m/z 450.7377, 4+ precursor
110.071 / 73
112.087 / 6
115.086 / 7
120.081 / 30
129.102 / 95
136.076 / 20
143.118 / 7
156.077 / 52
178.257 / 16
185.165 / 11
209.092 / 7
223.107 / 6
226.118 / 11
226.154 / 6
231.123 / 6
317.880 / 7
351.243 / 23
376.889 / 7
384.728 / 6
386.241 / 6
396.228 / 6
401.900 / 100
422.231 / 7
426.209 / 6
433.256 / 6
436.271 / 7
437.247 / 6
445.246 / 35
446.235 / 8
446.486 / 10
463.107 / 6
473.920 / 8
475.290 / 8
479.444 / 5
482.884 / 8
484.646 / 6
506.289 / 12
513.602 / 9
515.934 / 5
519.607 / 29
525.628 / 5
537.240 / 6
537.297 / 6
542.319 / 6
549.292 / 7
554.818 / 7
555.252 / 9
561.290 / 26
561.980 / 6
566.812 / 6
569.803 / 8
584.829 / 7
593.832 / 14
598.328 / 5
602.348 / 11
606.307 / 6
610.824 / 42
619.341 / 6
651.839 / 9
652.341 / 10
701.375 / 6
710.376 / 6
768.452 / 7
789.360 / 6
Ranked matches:
1) DKHTIRFIPHENGVH (prob. 0.99)
Modifications: none; Elemental formula: C80H122N26O22; Error: -0.6 ppm; Share of listed intensity explained: 32%; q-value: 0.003; From protein: Filamin-C (FLNC, Q14315); Position in protein: 2462-2476; Taxon: Homo sapiens; Neutral mass: 1798.922 Da
Ion assignments: immonium H = 110.07; immonium R-NH3 = 112.09; immonium F = 120.08; y1 = 156.08; b2-H2O = 226.12; y4 = 426.21; precursor-H2O⁴⁺ = 446.24; precursor-H2O⁴⁺ isotope = 446.49; y12³⁺ = 473.92; b8²⁺ = 506.29; b13³⁺ = 515.93; y13³⁺ = 519.61; y5-H2O = 537.24; b9²⁺ = 554.82; y5 = 555.25; y12-H2O²⁺ = 701.38; y12²⁺ = 710.38; y7 = 789.36

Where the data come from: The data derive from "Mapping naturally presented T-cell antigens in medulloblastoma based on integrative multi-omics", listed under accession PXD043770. The sample is from Homo sapiens. Recorded for this sample: material: brain tumor tissue; clinical group: medulloblastoma; extract: HLA class II immunoprecipitation (Tü39 and L243). No digest: the peptides were measured without adding a protease. Instrument: Orbitrap Fusion Lumos (fragmentation by HCD).